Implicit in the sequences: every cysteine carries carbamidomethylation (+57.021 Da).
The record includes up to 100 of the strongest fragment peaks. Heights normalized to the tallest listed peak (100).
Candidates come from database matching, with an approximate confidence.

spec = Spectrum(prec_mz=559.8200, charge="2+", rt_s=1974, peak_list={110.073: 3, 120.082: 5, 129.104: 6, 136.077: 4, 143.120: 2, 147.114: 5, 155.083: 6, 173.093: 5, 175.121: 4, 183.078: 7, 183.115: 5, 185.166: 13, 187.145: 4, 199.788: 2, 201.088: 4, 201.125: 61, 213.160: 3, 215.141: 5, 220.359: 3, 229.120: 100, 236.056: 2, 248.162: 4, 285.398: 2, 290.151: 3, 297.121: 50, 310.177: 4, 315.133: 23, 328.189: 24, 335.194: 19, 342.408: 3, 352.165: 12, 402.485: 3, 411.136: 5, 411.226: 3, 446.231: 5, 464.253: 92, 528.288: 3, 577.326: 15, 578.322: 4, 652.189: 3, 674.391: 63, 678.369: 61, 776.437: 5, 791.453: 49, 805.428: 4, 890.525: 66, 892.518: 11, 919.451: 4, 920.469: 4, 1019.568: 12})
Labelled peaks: 129.104 y1-H2O+, 147.114 y1+, 185.166 internal-VI-CO, 187.145 internal-IT-CO, 201.125 a2+, 213.160 internal-VI, 215.141 internal-IT, 229.120 b2+, 248.162 y2+, 310.177 b3-H2O+, 328.189 b3+, 335.194 y3+, 446.231 y4-H2O+, 577.326 y5+, 678.369 y6+, 791.453 y7+, 890.525 y8+, 1019.568 y9+
Matches:
#1 VEVITIESTK	0.90
Chemical formula: C49H87N11O18
Monoisotopic mass: 1117.6231 Da
Precursor mass error: +2.1 ppm
Cleavages seen: 8 of 9
Protein: Gamma-parvin (PARVG, Q9HBI0)
Observed mass: 1117.625 Da

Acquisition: The origin of the sample is Homo sapiens. For these spectra the fragmentation method was HCD.